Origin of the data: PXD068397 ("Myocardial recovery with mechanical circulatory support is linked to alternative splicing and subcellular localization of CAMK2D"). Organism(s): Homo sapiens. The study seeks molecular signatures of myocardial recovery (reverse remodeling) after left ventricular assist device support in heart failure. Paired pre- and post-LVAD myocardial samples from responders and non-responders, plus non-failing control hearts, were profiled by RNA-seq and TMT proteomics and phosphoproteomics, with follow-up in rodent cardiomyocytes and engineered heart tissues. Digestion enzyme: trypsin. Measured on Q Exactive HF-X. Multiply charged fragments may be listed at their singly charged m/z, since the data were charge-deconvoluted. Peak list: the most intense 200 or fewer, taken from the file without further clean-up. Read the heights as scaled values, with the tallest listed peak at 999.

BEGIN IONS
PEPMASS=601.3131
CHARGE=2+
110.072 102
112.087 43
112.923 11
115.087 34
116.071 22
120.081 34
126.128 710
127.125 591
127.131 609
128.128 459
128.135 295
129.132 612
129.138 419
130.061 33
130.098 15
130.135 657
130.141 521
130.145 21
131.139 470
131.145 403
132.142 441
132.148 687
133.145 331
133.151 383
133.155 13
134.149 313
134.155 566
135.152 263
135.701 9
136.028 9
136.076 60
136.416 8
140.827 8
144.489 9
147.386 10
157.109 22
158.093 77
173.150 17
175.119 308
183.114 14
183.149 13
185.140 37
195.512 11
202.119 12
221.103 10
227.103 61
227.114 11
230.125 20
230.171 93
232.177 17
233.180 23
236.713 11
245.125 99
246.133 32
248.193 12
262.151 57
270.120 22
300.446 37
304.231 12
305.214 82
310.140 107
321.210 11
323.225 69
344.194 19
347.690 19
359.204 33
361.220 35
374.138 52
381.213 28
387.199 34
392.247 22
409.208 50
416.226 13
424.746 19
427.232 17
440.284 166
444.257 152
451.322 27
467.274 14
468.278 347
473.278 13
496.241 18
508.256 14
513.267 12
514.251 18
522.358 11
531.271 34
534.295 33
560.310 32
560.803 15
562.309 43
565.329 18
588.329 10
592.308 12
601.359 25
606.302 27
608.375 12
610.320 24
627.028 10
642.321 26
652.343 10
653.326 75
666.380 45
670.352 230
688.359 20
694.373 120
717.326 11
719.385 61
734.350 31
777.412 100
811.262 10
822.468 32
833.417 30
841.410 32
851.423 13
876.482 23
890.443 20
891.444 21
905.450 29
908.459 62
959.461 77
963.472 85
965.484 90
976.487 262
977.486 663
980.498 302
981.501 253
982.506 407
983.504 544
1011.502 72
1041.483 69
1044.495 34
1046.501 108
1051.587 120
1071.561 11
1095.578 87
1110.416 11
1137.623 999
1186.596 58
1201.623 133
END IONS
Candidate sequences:
1) (+304.21)-YPEM(+15.99)VSR - 0.99
Modified residues: a TMTpro tag on the N-terminus and oxidation on M4; Calculated mass: 1200.6133 Da; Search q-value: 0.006; Residues the ladder does not order: none
Peak assignments: 126.128 = reporter; 132.148 = reporter; 130.135 = reporter; 129.132 = reporter; 127.131 = reporter; 127.125 = reporter; 134.155 = reporter; 130.141 = reporter; 131.139 = reporter; 128.128 = reporter; 132.142 = reporter; 129.138 = reporter; 131.145 = reporter; 133.151 = reporter; 468.278 = b1; 133.145 = reporter; 134.149 = reporter; 175.119 = y1; 128.135 = reporter; 135.152 = reporter; 670.352 = y6-CH4SO; 440.284 = a1; 444.257 = y4-CH4SO; 1201.623 = precursor; 694.373 = b3; 777.412 = b4-CH4SO; 245.125 = y2-NH3; 305.214 = tag ion; 158.093 = y1-NH3; 136.076 = imm Y; 262.151 = y2; 666.380 = a3; 112.087 = imm R-NH3; 361.220 = y3; 841.410 = b4; 734.350 = y6; 876.482 = b5-CH4SO; 157.109 = y1-H2O; 130.145 = reporter; 344.194 = y3-NH3; 565.329 = b2; 508.256 = y4; 133.155 = reporter; 592.308 = precursor-H2O++; 717.326 = y6-NH3